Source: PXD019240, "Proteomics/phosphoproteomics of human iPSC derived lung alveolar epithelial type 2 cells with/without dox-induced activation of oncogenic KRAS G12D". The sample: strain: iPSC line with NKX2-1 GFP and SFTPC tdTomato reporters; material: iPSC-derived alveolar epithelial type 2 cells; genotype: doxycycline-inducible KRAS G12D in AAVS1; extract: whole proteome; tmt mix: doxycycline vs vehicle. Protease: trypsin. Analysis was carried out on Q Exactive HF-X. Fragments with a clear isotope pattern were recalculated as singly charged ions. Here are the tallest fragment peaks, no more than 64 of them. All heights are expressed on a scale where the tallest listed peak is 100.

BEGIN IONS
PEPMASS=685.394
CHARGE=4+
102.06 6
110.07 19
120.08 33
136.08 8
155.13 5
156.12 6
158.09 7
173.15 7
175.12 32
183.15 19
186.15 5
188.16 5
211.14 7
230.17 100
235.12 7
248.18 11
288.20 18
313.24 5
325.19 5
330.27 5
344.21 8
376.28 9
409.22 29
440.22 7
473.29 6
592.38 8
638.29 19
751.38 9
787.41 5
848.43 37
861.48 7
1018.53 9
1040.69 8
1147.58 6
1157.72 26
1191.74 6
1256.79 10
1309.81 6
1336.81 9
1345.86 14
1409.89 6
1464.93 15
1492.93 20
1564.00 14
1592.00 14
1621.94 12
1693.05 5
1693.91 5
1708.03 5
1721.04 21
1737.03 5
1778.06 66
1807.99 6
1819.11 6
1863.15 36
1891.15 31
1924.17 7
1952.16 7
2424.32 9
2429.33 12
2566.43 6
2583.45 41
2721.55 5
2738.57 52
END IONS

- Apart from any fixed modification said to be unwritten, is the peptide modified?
  Yes, the peptide bears a TMT 6/10/11-plex tag on the N-terminus, a TMT 6/10/11-plex tag on K2 and a TMT 6/10/11-plex tag on K5.

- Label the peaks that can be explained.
  175.12 (y1 +R); 409.22 (y3 +FS); 638.29 (y5 +ND); 751.38 (y6 +I); 848.43 (y7 +P); 1018.53 (y9 +GL); 1147.58 (y10 +E); 344.21 (b1 +[+229.1629]-N); 1345.86 (b5); 1492.93 (b6 +F); 1592.00 (b7 +V); 1721.04 (b8 +E); 1778.06 (b9 +G); 1891.15 (b10 +L); 158.09 (y1-NH3); 1464.93 (a6); 1564.00 (a7); 1693.05 (a8); 1863.15 (a10); 2738.57 (prec); 325.19 (internal PIN); 440.22 (internal PIND); 102.06 (E immonium); 120.08 (F immonium); 230.17 (intact tag)

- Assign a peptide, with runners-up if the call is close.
  [+229.1629]-NK[+229.1629]TWK[+229.1629]FVEGLPINDFSR
Confidence in the match: 0.99

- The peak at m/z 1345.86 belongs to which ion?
  The peak at m/z 1345.86 is assigned to b5, which represents the first 5 residues (NKTWK), charge 1+.

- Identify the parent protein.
  Malate dehydrogenase, cytoplasmic (MDH1, P40925), residues 294 to 310.

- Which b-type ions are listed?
  b1, b5, b6, b7, b8, b9 and b10.

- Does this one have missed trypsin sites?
  2, after K2 and K5.